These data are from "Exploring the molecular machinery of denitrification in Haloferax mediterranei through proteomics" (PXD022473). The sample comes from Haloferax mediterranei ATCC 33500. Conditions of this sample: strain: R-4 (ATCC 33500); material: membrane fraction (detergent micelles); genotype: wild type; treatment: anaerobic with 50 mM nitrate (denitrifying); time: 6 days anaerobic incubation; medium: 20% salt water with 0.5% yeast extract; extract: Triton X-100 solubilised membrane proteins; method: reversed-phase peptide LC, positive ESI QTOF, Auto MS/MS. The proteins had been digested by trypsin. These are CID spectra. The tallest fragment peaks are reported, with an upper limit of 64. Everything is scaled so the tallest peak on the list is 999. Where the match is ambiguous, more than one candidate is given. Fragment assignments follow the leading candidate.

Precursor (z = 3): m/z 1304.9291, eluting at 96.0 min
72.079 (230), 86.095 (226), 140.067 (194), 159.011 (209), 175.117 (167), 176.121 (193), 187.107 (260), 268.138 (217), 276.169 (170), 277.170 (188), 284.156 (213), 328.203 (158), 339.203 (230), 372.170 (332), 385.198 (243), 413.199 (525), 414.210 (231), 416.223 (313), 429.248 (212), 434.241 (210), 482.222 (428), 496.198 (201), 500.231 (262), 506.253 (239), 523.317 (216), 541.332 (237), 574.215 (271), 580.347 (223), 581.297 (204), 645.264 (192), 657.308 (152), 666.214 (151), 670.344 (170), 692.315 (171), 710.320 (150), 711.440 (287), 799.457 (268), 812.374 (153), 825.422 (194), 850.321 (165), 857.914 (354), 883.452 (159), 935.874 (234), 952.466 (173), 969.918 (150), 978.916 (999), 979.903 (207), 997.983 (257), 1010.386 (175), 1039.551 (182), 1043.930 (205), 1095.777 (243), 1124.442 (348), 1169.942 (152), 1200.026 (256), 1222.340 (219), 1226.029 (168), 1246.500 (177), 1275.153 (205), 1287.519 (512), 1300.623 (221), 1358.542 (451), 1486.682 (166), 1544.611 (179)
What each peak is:
  175.117 y1+
  276.169 y2+
  506.253 y4+
  1124.442 y9+
  1287.519 y10+
  1358.542 y11+
  1544.611 y13+
  978.916 y17++
  541.332 b6+
  711.440 b8+
  1300.623 b14+
  1486.682 b16+
  496.198 y8-H2O++
  969.918 y17-H2O++
  339.203 b4-H2O+
  523.317 b6-H2O+
  580.347 b7-H2O+
  284.156 internal-PSV
  413.199 internal-EPSV
  500.231 internal-PSVES
  72.079 immonium V
  86.095 immonium L/I
Putative peptide: ATLAALGLSDGDQSGEVELEPSVESVAYDDSDWTETR
Confidence in the match: 0.90
PTMs: none | Chemical formula: C165H254N42O68 | Monoisotopic mass: 3911.7709 Da | Cleavages seen: 12 of 36 | Precursor neutral mass: 3911.765 Da